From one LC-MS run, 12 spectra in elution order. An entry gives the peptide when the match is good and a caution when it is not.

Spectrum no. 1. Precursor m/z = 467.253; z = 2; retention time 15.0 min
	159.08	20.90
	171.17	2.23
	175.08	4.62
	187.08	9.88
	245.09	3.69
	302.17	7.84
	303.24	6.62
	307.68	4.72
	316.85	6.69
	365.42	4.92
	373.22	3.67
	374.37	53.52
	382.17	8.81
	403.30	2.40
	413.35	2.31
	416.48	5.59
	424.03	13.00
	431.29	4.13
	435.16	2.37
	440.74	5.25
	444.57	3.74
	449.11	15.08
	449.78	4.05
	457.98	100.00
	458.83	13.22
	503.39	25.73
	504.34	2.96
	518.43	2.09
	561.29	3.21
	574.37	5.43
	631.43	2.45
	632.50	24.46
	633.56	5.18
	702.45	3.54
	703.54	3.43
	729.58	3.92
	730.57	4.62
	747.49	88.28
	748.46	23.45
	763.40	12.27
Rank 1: SVDESLKR, probability 0.99
Chemical formula: C38H68N12O15 | From protein: Aldo-keto reductase IolS (iolS, P46336) | Precursor neutral mass: 932.491 Da
Annotation:
- 175.08: y1
- 416.48: y3
- 503.39: y4
- 632.50: y5
- 316.85: y5++
- 747.49: y6
- 374.37: y6++
- 424.03: y7++
- 187.08: b2
- 302.17: b3
- 431.29: b4
- 518.43: b5
- 631.43: b6
- 729.58: y6-H2O
- 413.35: b4-H2O
- 159.08: a2
- 457.98: precursor-H2O++
- 504.34: y4 isotope
- 633.56: y5 isotope
- 748.46: y6 isotope

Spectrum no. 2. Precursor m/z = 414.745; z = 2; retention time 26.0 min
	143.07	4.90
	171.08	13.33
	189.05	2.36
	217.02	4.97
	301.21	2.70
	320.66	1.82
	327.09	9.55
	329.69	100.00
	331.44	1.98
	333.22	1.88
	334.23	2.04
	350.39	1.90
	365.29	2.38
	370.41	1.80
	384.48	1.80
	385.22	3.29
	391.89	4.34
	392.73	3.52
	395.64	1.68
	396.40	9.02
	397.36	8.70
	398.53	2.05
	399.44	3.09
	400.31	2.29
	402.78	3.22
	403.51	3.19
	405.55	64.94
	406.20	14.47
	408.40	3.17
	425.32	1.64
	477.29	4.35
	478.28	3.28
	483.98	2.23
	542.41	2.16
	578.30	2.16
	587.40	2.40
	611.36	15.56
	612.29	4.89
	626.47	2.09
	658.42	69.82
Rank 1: VAPELTAK, probability 0.50
Precursor neutral mass: 827.475 Da
Annotation:
- 658.42: y6
- 329.69: y6++
- 365.29: y7++
- 171.08: b2
- 611.36: b6
- 301.21: y3-H2O
- 143.07: a2
- 405.55: precursor-H2O++
- 612.29: b6 isotope

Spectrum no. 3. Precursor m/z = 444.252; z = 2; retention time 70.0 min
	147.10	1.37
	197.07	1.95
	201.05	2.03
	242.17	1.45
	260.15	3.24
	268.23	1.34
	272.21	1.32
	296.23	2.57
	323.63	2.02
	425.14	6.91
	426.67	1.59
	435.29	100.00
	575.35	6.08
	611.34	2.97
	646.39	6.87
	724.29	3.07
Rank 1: QLAEWLK, probability 0.85
Chemical formula: C42H66N10O11 | From protein: Putative NADP-dependent oxidoreductase YfmJ (yfmJ, O34812) | Precursor neutral mass: 886.489 Da
Annotation:
- 147.10: y1
- 260.15: y2
- 575.35: y4
- 646.39: y5
- 323.63: y5++
- 296.23: b3-NH3
- 425.14: b4-NH3
- 611.34: b5-NH3
- 724.29: b6-NH3
- 435.29: precursor-H2O++

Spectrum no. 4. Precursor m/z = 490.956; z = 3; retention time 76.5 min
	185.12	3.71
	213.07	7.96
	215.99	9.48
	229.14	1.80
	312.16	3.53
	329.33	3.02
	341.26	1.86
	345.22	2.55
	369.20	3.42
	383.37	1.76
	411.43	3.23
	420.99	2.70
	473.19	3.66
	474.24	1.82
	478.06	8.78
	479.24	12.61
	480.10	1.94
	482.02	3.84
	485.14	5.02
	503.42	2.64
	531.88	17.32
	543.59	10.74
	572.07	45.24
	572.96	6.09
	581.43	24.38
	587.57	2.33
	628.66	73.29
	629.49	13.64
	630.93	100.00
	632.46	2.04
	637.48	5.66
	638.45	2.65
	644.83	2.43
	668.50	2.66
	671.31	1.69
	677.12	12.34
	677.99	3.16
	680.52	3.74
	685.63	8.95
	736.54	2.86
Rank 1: TNLGIQVIEEVKK, probability 0.90
Chemical formula: C65H115N17O21 | From protein: Sporulation initiation inhibitor protein Soj (soj, P37522) | Precursor neutral mass: 1469.846 Da
Annotation:
- 503.42: y4
- 632.46: y5
- 543.59: y9++
- 572.07: y10++
- 628.66: y11++
- 685.63: y12++
- 215.99: b2
- 329.33: b3
- 478.06: y8-H2O++
- 312.16: b3-NH3
- 369.20: b4-NH3

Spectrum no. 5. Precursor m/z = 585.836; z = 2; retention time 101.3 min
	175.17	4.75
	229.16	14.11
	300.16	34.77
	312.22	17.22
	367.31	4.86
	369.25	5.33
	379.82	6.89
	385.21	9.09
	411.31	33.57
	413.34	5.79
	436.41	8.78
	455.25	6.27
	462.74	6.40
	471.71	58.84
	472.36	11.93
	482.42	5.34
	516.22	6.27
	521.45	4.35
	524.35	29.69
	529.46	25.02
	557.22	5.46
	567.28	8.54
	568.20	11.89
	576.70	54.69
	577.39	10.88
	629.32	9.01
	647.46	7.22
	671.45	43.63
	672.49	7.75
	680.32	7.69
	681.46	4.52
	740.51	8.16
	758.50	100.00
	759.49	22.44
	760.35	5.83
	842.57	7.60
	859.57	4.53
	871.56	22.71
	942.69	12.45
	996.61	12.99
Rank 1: IDALSFIVHR, probability 0.99
Chemical formula: C54H87N15O14 | From protein: Elongation factor 4 (lepA, P37949) | Precursor neutral mass: 1169.657 Da
Annotation:
- 175.17: y1
- 312.22: y2
- 411.31: y3
- 524.35: y4
- 671.45: y5
- 758.50: y6
- 379.82: y6++
- 871.56: y7
- 436.41: y7++
- 942.69: y8
- 471.71: y8++
- 529.46: y9++
- 229.16: b2
- 300.16: b3
- 413.34: b4
- 647.46: b6
- 859.57: b8
- 996.61: b9
- 740.51: y6-H2O
- 482.42: b5-H2O
- 629.32: b6-H2O
- 385.21: a4
- 576.70: precursor-H2O++
- 672.49: y5 isotope
- 759.49: y6 isotope

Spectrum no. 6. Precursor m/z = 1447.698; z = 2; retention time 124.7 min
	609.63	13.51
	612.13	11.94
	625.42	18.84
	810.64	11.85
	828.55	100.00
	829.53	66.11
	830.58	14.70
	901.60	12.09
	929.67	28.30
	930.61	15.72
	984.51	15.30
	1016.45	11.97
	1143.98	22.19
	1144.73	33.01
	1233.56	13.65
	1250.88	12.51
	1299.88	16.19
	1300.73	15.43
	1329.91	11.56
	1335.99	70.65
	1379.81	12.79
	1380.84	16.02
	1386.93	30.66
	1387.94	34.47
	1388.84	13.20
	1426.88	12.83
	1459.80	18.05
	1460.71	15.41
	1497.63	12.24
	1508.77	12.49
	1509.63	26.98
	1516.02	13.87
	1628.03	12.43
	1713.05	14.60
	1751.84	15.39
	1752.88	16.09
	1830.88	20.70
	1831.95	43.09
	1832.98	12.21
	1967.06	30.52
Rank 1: (-17.03)-QNPGEVC(+57.02)PAKWEEGGETLTPSLDLVGK, probability 0.90
Chemical formula: C126H196N32O44S | From protein: Alkyl hydroperoxide reductase C (ahpC, P80239) | Precursor neutral mass: 2893.381 Da
Annotation:
- 828.55: y8
- 929.67: y9
- 1143.98: y11
- 1329.91: y13
- 1386.93: y14
- 1516.02: y15
- 1830.88: y17
- 1250.88: b11
- 1379.81: b12
- 1508.77: b13
- 1751.84: b16
- 810.64: y8-H2O
- 1628.03: y16-NH3
- 1233.56: b11-NH3
- 829.53: y8 isotope
- 930.61: y9 isotope
- 1752.88: b16 isotope

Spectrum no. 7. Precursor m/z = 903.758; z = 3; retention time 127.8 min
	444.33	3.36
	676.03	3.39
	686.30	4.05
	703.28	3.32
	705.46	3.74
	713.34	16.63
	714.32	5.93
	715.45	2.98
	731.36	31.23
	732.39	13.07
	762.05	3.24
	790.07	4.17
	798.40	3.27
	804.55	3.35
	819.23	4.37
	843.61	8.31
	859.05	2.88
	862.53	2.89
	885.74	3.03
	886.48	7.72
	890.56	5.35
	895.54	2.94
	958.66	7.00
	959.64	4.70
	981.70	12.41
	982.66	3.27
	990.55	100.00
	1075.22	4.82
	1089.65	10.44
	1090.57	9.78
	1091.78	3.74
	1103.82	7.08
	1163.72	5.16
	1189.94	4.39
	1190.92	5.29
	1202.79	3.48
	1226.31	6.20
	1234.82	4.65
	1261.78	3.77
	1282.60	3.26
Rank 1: LATDC(+57.02)GIPEENC(+57.02)FIMDNGEVLALK, probability 0.90
Chemical formula: C115H185N29O40S3 | From protein: Ribonuclease J1 (rnjA, Q45493) | Precursor neutral mass: 2708.252 Da
Annotation:
- 444.33: y4
- 843.61: y8
- 958.66: y9
- 1089.65: y10
- 1202.79: y11
- 731.36: b7
- 713.34: b7-H2O
- 714.32: b7-H2O isotope
- 732.39: b7 isotope
- 959.64: y9 isotope

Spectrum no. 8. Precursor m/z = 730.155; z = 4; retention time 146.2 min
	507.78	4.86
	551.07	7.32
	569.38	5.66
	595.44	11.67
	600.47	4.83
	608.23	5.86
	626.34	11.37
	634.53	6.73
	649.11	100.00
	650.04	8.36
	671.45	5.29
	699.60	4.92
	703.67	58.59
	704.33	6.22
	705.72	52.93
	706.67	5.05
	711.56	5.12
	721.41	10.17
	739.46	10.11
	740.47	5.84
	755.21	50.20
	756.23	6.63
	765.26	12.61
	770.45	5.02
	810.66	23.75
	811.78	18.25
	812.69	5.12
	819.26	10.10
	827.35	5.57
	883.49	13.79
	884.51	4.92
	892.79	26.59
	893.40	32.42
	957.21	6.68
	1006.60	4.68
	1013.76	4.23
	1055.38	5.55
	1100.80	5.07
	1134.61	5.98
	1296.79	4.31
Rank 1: GALPTWLAPVQFQVIPVSPAVHLDYAK, probability 0.99
Chemical formula: C140H213N33O35 | From protein: Threonine--tRNA ligase 1 (thrS, P18255) | Precursor neutral mass: 2916.591 Da
Annotation:
- 1013.76: y9
- 1100.80: y10
- 600.47: y11++
- 1296.79: y12
- 649.11: y12++
- 819.26: y15++
- 892.79: y16++
- 595.44: y16+++
- 703.67: y19+++
- 626.34: b6
- 739.46: b7
- 1006.60: b10
- 1134.61: b11
- 883.49: y16-H2O++
- 705.72: y13++ or b13++
- 721.41: b7-H2O or y20-H2O+++
- 755.21: y14++ or b14++
- 810.66: b8 or y15-NH3++
- 740.47: b7 isotope

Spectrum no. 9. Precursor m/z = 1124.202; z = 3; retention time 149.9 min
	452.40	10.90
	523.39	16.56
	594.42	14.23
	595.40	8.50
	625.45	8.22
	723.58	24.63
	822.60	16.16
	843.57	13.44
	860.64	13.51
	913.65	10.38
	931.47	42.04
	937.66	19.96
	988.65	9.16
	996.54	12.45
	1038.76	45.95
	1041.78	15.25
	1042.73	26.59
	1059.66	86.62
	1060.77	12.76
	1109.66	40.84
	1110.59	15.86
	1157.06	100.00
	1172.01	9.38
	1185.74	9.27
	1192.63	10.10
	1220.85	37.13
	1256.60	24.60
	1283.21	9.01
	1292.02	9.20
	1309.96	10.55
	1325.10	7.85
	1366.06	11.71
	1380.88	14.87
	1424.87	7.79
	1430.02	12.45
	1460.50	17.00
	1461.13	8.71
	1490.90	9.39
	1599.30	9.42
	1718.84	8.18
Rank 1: GIENVEFAAGAPSLMMGDSLASIATDVEAANYR, probability 0.99
Chemical formula: C144H228N38O51S2 | From protein: Malonate-semialdehyde dehydrogenase (iolA, P42412) | Precursor neutral mass: 3369.584 Da
Annotation:
- 452.40: y3
- 523.39: y4
- 594.42: y5
- 723.58: y6
- 822.60: y7
- 937.66: y8
- 1038.76: y9
- 1109.66: y10
- 1309.96: y12
- 1380.88: y13
- 1220.85: y24++
- 1292.02: y26++
- 1430.02: y28++
- 860.64: b8
- 931.47: b9
- 988.65: b10
- 1059.66: b11
- 1325.10: b27++
- 1424.87: b29++
- 1460.50: b30++
- 625.45: b6-NH3
- 843.57: b8-NH3
- 913.65: b9-H2O
- 1041.78: b11-H2O
- 1042.73: b11-NH3
- 1060.77: b11 isotope
- 1110.59: y10 isotope

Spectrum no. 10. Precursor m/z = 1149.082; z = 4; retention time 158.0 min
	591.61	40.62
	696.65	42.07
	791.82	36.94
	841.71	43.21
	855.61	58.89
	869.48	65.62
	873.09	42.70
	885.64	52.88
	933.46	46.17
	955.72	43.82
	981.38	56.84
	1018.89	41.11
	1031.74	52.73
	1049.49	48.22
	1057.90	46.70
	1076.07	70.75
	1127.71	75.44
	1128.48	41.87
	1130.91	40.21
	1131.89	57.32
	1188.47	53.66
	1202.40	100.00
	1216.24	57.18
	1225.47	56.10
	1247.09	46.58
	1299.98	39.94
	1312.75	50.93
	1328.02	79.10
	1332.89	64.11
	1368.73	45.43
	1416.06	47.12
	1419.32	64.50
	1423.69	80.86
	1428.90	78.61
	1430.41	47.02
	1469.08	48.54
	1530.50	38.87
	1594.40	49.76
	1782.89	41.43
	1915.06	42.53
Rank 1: not identified
Precursor neutral mass: 4592.299 Da

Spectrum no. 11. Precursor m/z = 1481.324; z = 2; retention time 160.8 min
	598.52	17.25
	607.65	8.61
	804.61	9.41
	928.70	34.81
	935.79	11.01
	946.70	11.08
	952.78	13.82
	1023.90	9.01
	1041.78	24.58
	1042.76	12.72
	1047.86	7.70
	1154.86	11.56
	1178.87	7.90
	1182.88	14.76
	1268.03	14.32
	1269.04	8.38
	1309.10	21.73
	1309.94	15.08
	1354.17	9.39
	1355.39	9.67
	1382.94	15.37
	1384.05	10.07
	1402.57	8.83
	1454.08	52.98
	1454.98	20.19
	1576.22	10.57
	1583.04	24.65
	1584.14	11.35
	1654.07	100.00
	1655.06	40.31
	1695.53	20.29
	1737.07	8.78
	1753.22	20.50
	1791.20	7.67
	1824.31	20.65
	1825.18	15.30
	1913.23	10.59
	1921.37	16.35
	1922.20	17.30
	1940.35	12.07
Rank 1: TLISNPVNIADAVAEADLLIC(+57.02)AVLIPGAK, probability 0.90
Chemical formula: C132H225N33O41S | From protein: Alanine dehydrogenase (ald, Q08352) | Precursor neutral mass: 2960.633 Da
Annotation:
- 928.70: y9
- 1041.78: y10
- 1154.86: y11
- 1268.03: y12
- 1382.94: y13
- 1454.08: y14
- 1583.04: y15
- 1654.07: y16
- 1753.22: y17
- 1824.31: y18
- 952.78: b9
- 1023.90: b10
- 935.79: b9-NH3
- 1791.20: b18-NH3
- 598.52: y6 or a6
- 1309.10: y26-H2O++ or b13
- 1042.76: y10 isotope
- 1269.04: y12 isotope
- 1384.05: y13 isotope
- 1454.98: y14 isotope
- 1584.14: y15 isotope
- 1655.06: y16 isotope
- 1825.18: y18 isotope

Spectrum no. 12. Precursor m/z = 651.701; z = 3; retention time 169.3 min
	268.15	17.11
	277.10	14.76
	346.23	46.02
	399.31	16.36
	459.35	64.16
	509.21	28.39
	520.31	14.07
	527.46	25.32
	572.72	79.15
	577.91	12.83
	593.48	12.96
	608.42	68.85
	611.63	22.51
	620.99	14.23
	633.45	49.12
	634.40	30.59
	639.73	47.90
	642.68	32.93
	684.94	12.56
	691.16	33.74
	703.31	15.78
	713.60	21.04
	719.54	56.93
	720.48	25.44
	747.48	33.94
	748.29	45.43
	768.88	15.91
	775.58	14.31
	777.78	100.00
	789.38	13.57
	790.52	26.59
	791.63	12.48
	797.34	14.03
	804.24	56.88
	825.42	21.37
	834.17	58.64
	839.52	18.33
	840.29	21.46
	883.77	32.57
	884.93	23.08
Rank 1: unidentified
Precursor neutral mass: 1952.081 Da

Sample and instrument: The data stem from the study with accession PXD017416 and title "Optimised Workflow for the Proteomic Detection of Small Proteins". The sample material stems from Bacillus subtilis subsp. subtilis str. 168. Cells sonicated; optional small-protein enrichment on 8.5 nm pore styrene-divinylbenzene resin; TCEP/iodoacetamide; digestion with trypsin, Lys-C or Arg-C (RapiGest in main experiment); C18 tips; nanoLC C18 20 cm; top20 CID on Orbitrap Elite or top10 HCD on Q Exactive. Recorded for this sample: strain: 168 trp+; material: cells; extract: trypsin digest; method: LTQ Orbitrap Elite, CID. The digestion used trypsin. Fragmentation = CID. Expect fragment mass errors of up to 0.5 m/z.